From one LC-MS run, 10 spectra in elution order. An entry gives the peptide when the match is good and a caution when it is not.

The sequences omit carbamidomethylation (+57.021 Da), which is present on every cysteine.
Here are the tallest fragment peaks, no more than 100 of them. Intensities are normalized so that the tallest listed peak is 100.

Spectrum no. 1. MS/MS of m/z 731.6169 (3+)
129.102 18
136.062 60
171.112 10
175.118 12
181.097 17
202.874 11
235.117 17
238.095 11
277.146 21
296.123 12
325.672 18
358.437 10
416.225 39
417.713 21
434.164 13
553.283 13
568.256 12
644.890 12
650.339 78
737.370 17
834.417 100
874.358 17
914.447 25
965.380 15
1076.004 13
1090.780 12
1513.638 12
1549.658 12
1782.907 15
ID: (pyro)-QPSCS(ph)PHHS(ph)PTPSPHGSPR - tentative; else (pyro)-QPSCSPHHS(ph)PT(ph)PSPHGSPR - doubtful; else (pyro)-QPSCS(ph)PHHSPT(ph)PSPHGSPR - doubtful
Localization is not certain.
Species: Mus musculus
Neutral mass: 2191.829 Da
Ion assignments (first sequence): 175.118 y1; 181.097 a2; 235.117 internal PH; 277.146 y5(2+); 296.123 b3; 325.672 y6(2+); 416.225 y4; 417.713 y8(2+); 553.283 y5; 650.339 y6; 737.370 y7; 834.417 y8

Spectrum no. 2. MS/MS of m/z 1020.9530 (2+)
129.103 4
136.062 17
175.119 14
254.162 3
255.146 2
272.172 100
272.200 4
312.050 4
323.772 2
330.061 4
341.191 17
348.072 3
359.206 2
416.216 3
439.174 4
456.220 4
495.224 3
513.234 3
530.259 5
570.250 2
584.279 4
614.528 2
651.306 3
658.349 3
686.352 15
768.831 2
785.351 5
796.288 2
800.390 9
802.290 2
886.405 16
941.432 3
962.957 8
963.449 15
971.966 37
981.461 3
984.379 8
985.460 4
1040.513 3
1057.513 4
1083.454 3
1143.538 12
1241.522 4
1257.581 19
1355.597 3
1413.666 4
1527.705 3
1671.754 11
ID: KGTENGVNGTVTSNGADS(ph)PR - confident
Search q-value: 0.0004
Species: Mus musculus
Neutral mass: 2039.891 Da
Ion assignments: 175.119 y1; 254.162 y2-H2O; 255.146 y2-NH3; 272.172 y2; 341.191 y3-H3PO4; 416.216 b4; 439.174 y3; 456.220 y4-H3PO4; 513.234 b5-NH3; 530.259 b5; 570.250 b6-NH3; 584.279 y6-H3PO4; 658.349 a7; 686.352 b7; 785.351 y8-H3PO4; 796.288 y7; 800.390 b8; 886.405 y9-H3PO4; 941.432 b10-NH3; 971.966 p-H3PO4(2+); 984.379 y9; 985.460 y10-H3PO4; 1040.513 b11-NH3; 1057.513 b11; 1083.454 y10; 1143.538 y12-H3PO4; 1241.522 y12; 1257.581 y13-H3PO4; 1413.666 y15-H3PO4; 1527.705 y16-H3PO4; 1671.754 b18-H3PO4

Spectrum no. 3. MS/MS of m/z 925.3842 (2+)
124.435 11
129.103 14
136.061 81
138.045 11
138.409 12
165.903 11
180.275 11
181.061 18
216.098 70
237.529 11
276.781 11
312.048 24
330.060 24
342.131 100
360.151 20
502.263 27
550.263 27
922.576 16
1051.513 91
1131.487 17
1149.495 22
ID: SQGSPEDPPSQAS(ph)PGSNK - tentative
Neutral mass: 1848.754 Da
Ion assignments: 129.103 y1-H2O; 216.098 b2; 342.131 internal PED; 360.151 b4; 502.263 y5; 1051.513 y11-H3PO4; 1131.487 y11-H2O; 1149.495 y11

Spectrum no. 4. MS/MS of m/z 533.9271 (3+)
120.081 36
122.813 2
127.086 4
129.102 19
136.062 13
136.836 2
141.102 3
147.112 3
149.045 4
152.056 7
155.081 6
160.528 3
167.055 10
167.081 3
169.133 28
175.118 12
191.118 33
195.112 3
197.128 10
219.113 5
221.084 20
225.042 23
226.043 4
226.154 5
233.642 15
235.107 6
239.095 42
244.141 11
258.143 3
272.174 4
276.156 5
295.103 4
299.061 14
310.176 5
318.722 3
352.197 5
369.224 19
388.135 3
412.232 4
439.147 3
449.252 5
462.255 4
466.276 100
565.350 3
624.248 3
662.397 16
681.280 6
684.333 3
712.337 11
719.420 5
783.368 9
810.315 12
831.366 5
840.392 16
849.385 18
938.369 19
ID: RSS(ph)VNGEAGPVPPPR - fairly confident; else RS(ph)SVNGEAGPVPPPR - doubtful
Localization is not certain.
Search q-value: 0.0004
Species: Mus musculus
Neutral mass: 1598.759 Da
Ion assignments (first sequence): 127.086 internal GP-CO; 155.081 internal GP; 169.133 internal PV-CO; 175.118 y1; 195.112 internal PP; 197.128 internal PV; 233.642 y4(2+); 244.141 b2; 272.174 y2; 352.197 y3-NH3; 369.224 y3; 412.232 b4-H3PO4; 449.252 y4-NH3; 466.276 y4; 565.350 y5; 624.248 b5; 662.397 y6; 712.337 b7-H3PO4; 719.420 y7; 783.368 b8-H3PO4; 810.315 b7; 840.392 b9-H3PO4; 938.369 b9

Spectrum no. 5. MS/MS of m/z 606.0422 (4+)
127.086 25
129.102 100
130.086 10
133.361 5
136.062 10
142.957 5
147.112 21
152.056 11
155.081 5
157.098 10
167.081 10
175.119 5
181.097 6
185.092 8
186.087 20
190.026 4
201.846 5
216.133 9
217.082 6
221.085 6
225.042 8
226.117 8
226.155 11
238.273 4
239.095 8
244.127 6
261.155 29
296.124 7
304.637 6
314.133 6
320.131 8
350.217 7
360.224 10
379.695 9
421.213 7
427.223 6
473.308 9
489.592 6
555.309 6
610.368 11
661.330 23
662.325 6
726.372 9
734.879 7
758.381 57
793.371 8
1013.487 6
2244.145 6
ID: KPSELNGEASKS(ph)QEM(ox)VHLVNK - fairly confident; else KPSELNGEAS(ph)KSQEM(ox)VHLVNK - doubtful
Localization is not certain.
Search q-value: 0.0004
Species: Mus musculus
Neutral mass: 2420.140 Da
Ion assignments (first sequence): 129.102 y1-H2O; 130.086 y1-NH3; 147.112 y1; 157.098 b3(2+); 226.155 b2; 244.127 y2-NH3; 261.155 y2; 296.124 internal PSE-H2O; 314.133 internal PSE; 350.217 internal VHL; 360.224 y3; 473.308 y4; 555.309 b5; 610.368 y5; 726.372 b7; 734.879 y13-H3PO4(2+); 1013.487 b10

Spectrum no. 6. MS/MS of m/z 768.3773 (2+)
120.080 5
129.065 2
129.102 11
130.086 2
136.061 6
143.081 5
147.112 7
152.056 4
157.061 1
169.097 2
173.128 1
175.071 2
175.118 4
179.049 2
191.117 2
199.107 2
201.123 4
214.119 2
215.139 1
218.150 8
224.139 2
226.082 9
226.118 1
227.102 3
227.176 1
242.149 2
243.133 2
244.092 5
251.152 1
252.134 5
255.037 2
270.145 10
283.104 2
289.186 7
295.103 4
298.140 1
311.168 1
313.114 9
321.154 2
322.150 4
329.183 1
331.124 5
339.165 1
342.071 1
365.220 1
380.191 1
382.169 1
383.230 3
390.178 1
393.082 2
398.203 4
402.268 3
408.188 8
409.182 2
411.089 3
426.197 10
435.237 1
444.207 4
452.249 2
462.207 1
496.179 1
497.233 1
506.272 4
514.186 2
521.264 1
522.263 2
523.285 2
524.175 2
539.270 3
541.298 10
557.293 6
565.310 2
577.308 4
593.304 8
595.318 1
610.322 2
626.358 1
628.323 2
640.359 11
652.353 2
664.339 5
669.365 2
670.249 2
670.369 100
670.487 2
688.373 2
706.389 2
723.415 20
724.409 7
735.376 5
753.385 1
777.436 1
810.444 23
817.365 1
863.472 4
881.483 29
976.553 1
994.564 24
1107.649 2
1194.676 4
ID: S(ph)SSSLLASPSHIAAK - tentative; else SS(ph)SSLLASPSHIAAK - doubtful; else SSS(ph)SLLASPSHIAAK - doubtful
Localization is not certain.
Species: Mus musculus
Neutral mass: 1534.740 Da
Ion assignments (first sequence): 129.102 y1-H2O; 130.086 y1-NH3; 147.112 y1; 157.061 b2-H3PO4; 201.123 y2-NH3; 218.150 y2; 244.092 b3-H3PO4; 255.037 b2; 289.186 y3; 322.150 internal PSH; 331.124 b4-H3PO4; 342.071 b3; 402.268 y4; 409.182 internal SPSH; 411.089 b4-H2O; 435.237 internal PSHI; 444.207 b5-H3PO4; 506.272 internal PSHIA; 524.175 b5-H2O; 557.293 b6-H3PO4; 577.308 internal PSHIAA; 626.358 y6; 628.323 b7-H3PO4; 706.389 y7-NH3; 723.415 y7; 810.444 y8; 863.472 y9-H2O; 881.483 y9; 976.553 y10-H2O; 994.564 y10; 1107.649 y11; 1194.676 y12

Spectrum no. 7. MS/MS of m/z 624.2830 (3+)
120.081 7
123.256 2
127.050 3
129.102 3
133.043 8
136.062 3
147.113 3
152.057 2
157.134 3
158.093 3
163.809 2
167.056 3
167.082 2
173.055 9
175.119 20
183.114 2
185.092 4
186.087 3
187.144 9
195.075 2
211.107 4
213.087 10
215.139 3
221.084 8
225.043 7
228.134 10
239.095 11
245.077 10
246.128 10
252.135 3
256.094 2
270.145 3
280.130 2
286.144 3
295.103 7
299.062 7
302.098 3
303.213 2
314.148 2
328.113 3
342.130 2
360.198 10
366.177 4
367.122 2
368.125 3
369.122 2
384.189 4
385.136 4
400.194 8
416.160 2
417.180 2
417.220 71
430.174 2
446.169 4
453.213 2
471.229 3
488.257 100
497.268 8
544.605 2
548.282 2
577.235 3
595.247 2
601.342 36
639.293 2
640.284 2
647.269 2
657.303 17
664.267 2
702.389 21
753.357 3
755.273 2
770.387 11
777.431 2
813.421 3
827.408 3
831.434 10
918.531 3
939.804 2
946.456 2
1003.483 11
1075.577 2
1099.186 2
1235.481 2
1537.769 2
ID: VQS(ph)SLCLGDETLAGGQR - leaning; else VQSS(ph)LCLGDETLAGGQR - doubtful
Localization is not certain.
Species: Mus musculus
Neutral mass: 1869.827 Da
Ion assignments (first sequence): 133.043 imm(C(cam)); 158.093 y1-NH3; 173.055 internal GD; 175.119 y1; 186.087 internal GQ; 187.144 internal TL-CO; 211.107 b2-NH3; 215.139 internal TL; 228.134 b2; 245.077 internal DE; 302.098 internal GDE; 314.148 internal AGGQ; 360.198 y3; 368.125 internal S(ph)SL; 384.189 b4-H3PO4; 400.194 y4-NH3; 417.220 y4; 446.169 internal CLGD; 471.229 y5-NH3; 488.257 y5; 497.268 b5-H3PO4; 577.235 b5-H2O; 595.247 b5; 601.342 y6; 657.303 b6-H3PO4; 702.389 y7; 755.273 b6; 770.387 b7-H3PO4; 813.421 y8-H2O; 827.408 b8-H3PO4; 831.434 y8; 946.456 y9; 1003.483 y10

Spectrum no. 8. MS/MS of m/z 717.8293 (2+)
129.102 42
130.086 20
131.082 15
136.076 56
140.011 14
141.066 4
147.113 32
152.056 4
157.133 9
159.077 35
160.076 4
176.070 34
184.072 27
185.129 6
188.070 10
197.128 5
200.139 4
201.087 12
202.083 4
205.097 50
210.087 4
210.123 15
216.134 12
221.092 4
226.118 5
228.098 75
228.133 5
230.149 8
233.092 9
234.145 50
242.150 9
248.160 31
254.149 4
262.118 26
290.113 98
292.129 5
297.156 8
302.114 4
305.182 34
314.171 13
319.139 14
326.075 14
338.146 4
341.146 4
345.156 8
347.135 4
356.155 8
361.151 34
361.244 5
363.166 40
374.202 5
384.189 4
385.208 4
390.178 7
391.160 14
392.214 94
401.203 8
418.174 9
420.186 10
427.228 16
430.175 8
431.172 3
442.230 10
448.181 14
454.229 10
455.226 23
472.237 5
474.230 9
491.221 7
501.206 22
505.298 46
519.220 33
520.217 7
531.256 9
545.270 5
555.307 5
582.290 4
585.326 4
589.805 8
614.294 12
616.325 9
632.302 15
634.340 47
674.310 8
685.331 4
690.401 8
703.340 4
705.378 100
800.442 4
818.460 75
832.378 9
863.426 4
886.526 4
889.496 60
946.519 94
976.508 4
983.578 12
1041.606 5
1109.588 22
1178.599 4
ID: TGS(ph)YGALAEISASK - confident
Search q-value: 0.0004
Species: Mus musculus
Neutral mass: 1433.644 Da
Ion assignments: 129.102 y1-H2O; 130.086 y1-NH3; 131.082 a2; 136.076 imm(Y); 141.066 b2-H2O; 147.113 y1; 157.133 internal AL-CO; 159.077 b2; 185.129 internal AL; 201.087 internal AE; 216.134 y2-H2O; 221.092 internal YG; 228.098 b3-H3PO4; 234.145 y2; 242.150 internal GAL; 292.129 internal YGA; 305.182 y3; 314.171 internal LAE; 326.075 b3; 374.202 y4-H2O; 385.208 internal ALAE; 391.160 b4-H3PO4; 392.214 y4; 401.203 internal AEIS; 448.181 b5-H3PO4; 505.298 y5; 519.220 b6-H3PO4; 589.805 y12-H3PO4(2+); 616.325 y6-H2O; 632.302 b7-H3PO4; 634.340 y6; 703.340 b8-H3PO4; 705.378 y7; 818.460 y8; 832.378 b9-H3PO4; 889.496 y9; 946.519 y10; 1109.588 y11; 1178.599 y12-H3PO4

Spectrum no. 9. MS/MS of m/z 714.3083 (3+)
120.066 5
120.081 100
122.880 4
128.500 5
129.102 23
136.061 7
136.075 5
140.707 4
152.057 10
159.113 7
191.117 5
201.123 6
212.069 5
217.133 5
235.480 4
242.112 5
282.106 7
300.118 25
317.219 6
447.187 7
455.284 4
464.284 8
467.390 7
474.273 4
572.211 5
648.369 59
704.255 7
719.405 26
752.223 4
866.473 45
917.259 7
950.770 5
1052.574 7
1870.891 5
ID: FDS(ph)NEEDTASVFAPSFGLK - leaning; else FDSNEEDT(ph)ASVFAPSFGLK - doubtful
Localization is not certain.
Species: Mus musculus
Neutral mass: 2139.903 Da
Ion assignments (first sequence): 120.081 imm(F); 129.102 y1-H2O; 159.113 y3(2+); 317.219 y3; 464.284 y4; 474.273 y9-H2O(2+); 648.369 y6; 704.255 b6-H3PO4; 719.405 y7; 866.473 y8; 917.259 b7; 1052.574 y10

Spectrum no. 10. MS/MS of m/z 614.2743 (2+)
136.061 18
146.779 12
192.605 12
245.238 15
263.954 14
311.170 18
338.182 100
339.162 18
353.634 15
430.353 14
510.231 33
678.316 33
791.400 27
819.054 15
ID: (pyro)-QNLLS(ph)VGDYR - fairly confident
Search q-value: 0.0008
Neutral mass: 1226.534 Da
Ion assignments: 311.170 a3; 338.182 y2; 339.162 b3; 510.231 y4; 678.316 y6-H3PO4; 791.400 y7-H3PO4

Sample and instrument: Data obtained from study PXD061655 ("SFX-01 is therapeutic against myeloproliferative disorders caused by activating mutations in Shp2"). Origin (species): Mus musculus. Recorded for this sample: material: CD11b+ myeloid bone marrow cells; genotype: Ptpn11 D61G heterozygous; time: 2 h; medium: serum-free medium; extract: TiO2-enriched phosphopeptides. The enzyme used for digestion was trypsin. The data come from Q Exactive.